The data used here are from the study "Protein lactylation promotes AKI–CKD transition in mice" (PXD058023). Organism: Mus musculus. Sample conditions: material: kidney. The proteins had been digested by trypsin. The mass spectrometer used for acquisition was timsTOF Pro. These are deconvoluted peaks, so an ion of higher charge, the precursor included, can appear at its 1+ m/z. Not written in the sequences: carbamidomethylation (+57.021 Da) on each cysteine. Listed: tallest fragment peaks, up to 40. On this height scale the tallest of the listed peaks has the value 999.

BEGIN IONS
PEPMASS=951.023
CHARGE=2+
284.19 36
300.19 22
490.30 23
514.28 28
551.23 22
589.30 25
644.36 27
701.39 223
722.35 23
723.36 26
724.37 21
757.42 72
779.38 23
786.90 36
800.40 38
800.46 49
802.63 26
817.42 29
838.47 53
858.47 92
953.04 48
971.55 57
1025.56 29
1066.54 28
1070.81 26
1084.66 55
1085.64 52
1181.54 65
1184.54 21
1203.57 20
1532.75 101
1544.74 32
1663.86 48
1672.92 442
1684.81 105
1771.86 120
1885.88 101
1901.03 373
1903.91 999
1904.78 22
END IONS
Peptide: EVPNYK[+86.0368]LITPAVVSER
Match confidence: 30%
Next best: none in contention
Marked peaks: y14 (1672.92); prec (1901.03); y8 (858.47); y7 (757.42); y9 (971.55); b8-18 (1025.56)